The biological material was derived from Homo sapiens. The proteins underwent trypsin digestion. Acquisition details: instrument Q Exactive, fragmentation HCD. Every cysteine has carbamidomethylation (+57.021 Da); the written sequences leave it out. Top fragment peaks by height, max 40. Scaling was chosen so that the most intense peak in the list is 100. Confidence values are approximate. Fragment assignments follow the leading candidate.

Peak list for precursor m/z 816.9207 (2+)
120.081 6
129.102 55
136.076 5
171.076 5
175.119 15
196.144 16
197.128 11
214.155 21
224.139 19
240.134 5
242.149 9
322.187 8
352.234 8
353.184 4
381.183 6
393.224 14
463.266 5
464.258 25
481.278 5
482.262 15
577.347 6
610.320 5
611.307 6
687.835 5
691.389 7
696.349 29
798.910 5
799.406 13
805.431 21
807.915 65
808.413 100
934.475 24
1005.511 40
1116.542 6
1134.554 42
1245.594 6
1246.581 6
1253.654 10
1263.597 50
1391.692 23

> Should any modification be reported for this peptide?
None.

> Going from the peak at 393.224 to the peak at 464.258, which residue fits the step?
A difference of 71.034 is observed; it matches alanine (A), residue mass 71.037.

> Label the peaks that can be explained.
precursor-NH3 2+ = 808.413; precursor-H2O 2+ = 807.915; y11 = 1263.597; y10 = 1134.554; y9 = 1005.511; y12 2+ = 696.349; y4 = 464.258; y8 = 934.475; y12 = 1391.692; y7 = 805.431; a2 = 214.155; b2-H2O = 224.139; b4-NH3 = 482.262; y1 = 175.119; y3 = 393.224; b2 = 242.149; b3-H2O = 352.234; y2 = 322.187; y6 = 691.389; imm. F = 120.081; b5-NH3 = 611.307; y11-NH3 = 1246.581; y10-H2O = 1116.542; y11-H2O = 1245.594; y5 = 577.347; b5-H2O = 610.320; y12-NH3 2+ = 687.835; b4-H2O = 481.278

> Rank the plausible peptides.
QLKEEAENNLAAFR, probability 99%

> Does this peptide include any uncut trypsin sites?
Yes, 1; the enzyme did not cut after K3.

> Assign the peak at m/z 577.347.
m/z 577.347, ion y5, the last 5 residues (LAAFR), charge 1+.